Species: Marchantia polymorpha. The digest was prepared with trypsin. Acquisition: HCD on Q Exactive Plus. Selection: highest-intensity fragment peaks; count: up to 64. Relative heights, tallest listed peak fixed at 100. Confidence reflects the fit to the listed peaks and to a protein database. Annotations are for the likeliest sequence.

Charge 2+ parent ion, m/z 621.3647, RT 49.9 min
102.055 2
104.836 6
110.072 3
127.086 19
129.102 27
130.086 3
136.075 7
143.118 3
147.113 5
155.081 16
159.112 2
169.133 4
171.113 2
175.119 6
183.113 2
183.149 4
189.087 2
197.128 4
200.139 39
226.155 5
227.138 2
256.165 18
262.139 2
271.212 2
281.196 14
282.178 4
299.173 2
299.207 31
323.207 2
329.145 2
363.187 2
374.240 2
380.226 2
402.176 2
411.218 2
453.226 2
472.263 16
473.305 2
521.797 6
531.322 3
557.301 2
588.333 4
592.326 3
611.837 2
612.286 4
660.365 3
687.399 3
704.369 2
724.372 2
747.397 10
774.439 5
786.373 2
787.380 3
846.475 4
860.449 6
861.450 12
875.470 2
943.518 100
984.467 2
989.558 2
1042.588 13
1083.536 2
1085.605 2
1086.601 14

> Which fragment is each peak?
ion	m/z
y9	943.518
b2	200.139
b3	299.207
y9^2	472.263
b3-18	281.196
y10	1042.588
y7	747.397
y10^2	521.797
y1	175.119
internal VP-28	169.133
internal VP	197.128
b3-17	282.178
y5	531.322
y6	660.365
a3	271.212
imm. E	102.055
b2-17	183.113

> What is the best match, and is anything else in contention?
AKVPVSEVLSGR
Estimated confidence: 0.99
Another precursor seems to contribute: YTHYM[+15.9949]TSSTSVDVNLK/3 at m/z 621.29, with y1 147.113, y3 374.240, b3 402.176, y4 473.305, y5 588.333, y6 687.399, y7 774.439